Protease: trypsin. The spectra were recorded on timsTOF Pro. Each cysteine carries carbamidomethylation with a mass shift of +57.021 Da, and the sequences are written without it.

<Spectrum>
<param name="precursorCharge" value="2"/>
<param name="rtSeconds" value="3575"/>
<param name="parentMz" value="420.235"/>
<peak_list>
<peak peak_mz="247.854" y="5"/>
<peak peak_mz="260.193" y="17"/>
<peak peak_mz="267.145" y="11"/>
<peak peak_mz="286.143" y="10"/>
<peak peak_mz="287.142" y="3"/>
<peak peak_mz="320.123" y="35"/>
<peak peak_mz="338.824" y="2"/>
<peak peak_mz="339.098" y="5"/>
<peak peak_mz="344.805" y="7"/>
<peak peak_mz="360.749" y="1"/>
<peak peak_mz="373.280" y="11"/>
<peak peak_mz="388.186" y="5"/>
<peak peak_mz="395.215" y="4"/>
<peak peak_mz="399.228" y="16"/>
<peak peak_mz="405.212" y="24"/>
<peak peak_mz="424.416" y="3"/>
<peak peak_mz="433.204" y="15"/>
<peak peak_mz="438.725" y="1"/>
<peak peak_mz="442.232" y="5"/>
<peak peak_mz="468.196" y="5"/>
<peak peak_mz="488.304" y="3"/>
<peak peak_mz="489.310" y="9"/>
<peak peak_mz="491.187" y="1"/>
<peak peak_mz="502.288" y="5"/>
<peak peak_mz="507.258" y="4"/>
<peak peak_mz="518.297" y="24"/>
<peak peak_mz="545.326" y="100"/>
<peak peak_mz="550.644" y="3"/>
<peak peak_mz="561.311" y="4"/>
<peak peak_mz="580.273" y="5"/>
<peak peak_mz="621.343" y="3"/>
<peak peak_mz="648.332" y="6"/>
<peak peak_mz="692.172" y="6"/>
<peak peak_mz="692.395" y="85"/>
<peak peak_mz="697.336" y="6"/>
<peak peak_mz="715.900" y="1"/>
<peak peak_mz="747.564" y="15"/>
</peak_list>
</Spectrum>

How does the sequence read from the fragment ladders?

Given a precursor m/z of 420.235 and a charge of 2+, the neutral mass equals 838.455 Da.

Beginning at water plus a proton (19.018), read the y ions from the C-terminus:
y2 260.193: +241.175 = a gap, perhaps K + L/I
y3 373.280: +113.087 = L/I
y4 488.304: +115.024 = D
y5 545.326: +57.022 = G
y6 692.395: +147.069 = F
MH+ - last y ion: 147.07 = F

What the steps support is FFGDL<241.175>; they leave the rest open. L is written for L/I.

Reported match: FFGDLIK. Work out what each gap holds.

- IK: calculated 241.179, observed 241.175
Peptide mass: 838.459 Da (calculated).

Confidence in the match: 0.99
Fragment annotation:
  260.193 y2
  267.145 a2
  320.123 int(FGD)
  373.280 y3
  433.204 int(FGDL)
  488.304 y4
  545.326 y5
  580.273 b5
  692.395 y6